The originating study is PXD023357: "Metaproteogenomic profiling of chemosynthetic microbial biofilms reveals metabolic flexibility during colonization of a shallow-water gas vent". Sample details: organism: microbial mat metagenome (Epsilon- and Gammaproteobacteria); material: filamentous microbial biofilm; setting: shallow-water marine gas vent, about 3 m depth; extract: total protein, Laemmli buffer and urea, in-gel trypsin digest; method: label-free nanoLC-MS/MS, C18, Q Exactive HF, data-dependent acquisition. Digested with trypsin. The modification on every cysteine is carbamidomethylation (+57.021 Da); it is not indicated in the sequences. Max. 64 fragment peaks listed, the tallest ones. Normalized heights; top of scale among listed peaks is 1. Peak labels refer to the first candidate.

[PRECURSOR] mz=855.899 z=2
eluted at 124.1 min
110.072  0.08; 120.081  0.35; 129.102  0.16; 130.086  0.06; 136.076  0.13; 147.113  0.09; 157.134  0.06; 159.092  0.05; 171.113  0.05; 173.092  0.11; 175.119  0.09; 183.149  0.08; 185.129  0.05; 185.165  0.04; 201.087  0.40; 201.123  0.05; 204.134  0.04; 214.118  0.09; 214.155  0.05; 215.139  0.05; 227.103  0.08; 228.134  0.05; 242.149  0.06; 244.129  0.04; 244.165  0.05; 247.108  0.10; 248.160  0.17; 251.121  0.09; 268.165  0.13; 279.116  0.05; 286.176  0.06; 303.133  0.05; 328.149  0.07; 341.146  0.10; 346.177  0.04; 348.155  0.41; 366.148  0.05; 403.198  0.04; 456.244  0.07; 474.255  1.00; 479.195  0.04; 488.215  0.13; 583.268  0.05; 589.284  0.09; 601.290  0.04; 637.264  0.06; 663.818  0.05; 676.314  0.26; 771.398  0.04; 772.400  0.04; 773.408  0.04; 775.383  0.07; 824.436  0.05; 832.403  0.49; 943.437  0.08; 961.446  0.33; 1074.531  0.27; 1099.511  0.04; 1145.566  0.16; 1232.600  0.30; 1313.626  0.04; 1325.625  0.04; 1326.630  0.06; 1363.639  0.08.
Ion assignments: y1 (147.113), y2 (248.160), y4 (474.255), y5 (589.284), y6 (676.314), y7 (775.383), y8 (832.403), y9 (961.446), y10 (1074.531), y11 (1145.566), y13 (1363.639), b2 (201.087), b3 (348.155), b6 (637.264), y1-H2O (129.102), y1-NH3 (130.086), y4-H2O (456.244), y9-H2O (943.437), a2 (173.092), internal-AL-CO (157.134), internal-AL (185.129), internal-PE (227.103), internal-GVS (244.129), internal-PET (328.149), internal-FM(+15.99)A (366.148), internal-M(+15.99)AAL (403.198), immonium F (120.081)
Candidate: AEFM(+15.99)AALEGVSDPETK
Conf.: 99%
Modifications: oxidation on M4 | Chemical formula: C73H115N17O28S | Calculated mass: 1709.7818 Da | Explained intensity: 67% | Cleavages seen: 12 of 15 | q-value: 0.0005 | Residues the ladder does not order: A1-E2, M4-A5, P13-E14